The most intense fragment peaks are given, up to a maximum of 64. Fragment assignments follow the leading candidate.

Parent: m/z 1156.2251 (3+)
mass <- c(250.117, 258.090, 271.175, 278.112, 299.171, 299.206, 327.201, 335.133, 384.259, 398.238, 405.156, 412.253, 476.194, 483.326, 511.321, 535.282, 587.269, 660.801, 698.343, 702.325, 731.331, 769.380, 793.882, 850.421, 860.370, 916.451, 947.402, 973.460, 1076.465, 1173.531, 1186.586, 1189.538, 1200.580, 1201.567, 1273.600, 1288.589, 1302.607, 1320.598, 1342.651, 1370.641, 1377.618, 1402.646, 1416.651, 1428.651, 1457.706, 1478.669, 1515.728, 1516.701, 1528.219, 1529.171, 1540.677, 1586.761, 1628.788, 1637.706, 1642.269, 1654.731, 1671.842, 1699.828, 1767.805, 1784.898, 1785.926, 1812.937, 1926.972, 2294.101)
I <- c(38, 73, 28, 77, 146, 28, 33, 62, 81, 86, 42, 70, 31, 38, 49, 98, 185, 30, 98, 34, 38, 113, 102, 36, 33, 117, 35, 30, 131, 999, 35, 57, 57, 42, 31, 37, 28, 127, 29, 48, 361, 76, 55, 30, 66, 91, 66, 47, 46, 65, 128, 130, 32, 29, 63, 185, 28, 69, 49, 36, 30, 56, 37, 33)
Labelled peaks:
535.28	y5
698.34	y6
769.38	y7
916.45	y8
1076.47	y9
1173.53	y10
587.27	y10(2+)
1320.60	y11
660.80	y11(2+)
1377.62	y12
1540.68	y13
1654.73	y14
1767.81	y15
1370.64	y24(2+)
1478.67	y26(2+)
1528.22	y27(2+)
299.17	b4
412.25	b5
511.32	b6
1457.71	b15
1586.76	b16
793.88	b16(2+)
1699.83	b17
850.42	b17(2+)
1812.94	b18
1926.97	b19
2294.10	b22
1637.71	y14-17
271.18	a4
384.26	a5
483.33	a6
1671.84	a17
250.12	internal NY-28
258.09	internal PC[Carbamidomethyl]
278.11	internal NY
327.20	internal GGLV
335.13	internal NYG
405.16	internal FPC[Carbamidomethyl]
476.19	internal PC[Carbamidomethyl]FA
Sequence: AIGGLVTDGSVRDTDEIINYGFPC[Carbamidomethyl]FAYSTTAR
Probability correct: 99%
Modified residues: carbamidomethylation on C24; Formula: C152H232N40O51S; Theoretical neutral mass: 3465.6511 Da; Error: +0.7 ppm; Source protein: Demethylmenaquinone methyltransferase (PTTT1_LOCUS46377, A0A8J9T519); Location: 139-170; Observed mass: 3465.653 Da

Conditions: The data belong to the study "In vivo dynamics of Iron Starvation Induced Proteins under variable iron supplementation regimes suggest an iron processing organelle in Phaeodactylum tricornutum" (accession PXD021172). Sample from Phaeodactylum tricornutum. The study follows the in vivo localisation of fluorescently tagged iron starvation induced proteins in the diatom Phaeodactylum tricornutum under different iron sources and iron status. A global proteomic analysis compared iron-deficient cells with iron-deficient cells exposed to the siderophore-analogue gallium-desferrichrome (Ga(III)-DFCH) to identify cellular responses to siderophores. Cleavage enzyme: trypsin. Mass spectrometer: Q Exactive Plus.